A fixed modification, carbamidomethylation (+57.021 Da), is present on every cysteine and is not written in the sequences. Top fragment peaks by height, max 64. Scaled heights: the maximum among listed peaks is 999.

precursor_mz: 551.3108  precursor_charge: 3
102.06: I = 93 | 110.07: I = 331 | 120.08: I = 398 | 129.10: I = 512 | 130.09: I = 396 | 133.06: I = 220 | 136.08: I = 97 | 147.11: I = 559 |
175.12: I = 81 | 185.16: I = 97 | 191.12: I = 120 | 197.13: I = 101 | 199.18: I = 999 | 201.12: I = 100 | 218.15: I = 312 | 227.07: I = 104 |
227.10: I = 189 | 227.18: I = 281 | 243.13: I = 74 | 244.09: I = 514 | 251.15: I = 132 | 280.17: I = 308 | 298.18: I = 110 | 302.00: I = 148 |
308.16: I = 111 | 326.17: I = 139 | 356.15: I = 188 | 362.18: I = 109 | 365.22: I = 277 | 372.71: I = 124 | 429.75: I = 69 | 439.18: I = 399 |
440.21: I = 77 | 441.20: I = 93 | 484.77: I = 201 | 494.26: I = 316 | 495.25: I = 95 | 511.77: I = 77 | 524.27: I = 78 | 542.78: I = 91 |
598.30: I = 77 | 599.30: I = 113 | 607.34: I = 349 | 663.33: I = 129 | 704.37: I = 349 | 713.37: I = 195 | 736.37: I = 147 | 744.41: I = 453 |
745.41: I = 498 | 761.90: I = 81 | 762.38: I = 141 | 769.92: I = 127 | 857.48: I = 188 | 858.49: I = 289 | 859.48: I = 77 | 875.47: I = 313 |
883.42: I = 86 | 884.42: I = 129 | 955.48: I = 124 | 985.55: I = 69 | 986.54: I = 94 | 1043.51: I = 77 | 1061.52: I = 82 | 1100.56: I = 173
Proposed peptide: LLET(-h2o)IDQLHLEFAK
Estimated confidence: 55%
Next best: LLE(-h2o)TIDQLHLEFAK [25%]; LLETID(-h2o)QLHLEFAK [5%]
The doubt is over which residue is modified.
Source protein: Alpha-actinin-2 (ACTN2, P35609); Location: 510-523; Protein's organism: Homo sapiens; Measured neutral mass: 1650.911 Da
Ions assigned for the first candidate:
102.06 immonium E
110.07 immonium H
120.08 immonium F
129.10 y1-H2O
130.09 y1-NH3
147.11 y1
197.13 T(-h2o)I internal
199.18 a2
201.12 y2-NH3
218.15 y2
227.18 b2
243.13 LE internal
244.09 DQ internal
251.15 LH internal
308.16 LET(-h2o)-H2O internal
326.17 LET(-h2o) internal
365.22 y3
372.71 y6++
440.21 T(-h2o)IDQ internal
441.20 ET(-h2o)ID internal
484.77 y8-NH3++
494.26 y4
607.34 y5
704.37 y12-H2O++
713.37 y12++
744.41 y6
769.92 y13++
857.48 y7
985.55 y8
1100.56 y9

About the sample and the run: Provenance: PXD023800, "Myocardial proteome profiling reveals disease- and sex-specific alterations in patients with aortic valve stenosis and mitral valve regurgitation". Organism: Homo sapiens. The sample: run type: pooled QC; method: Q Exactive HF-X, label-free data-dependent acquisition, unfractionated. The digesting enzyme was trypsin. Fragmentation mode: HCD.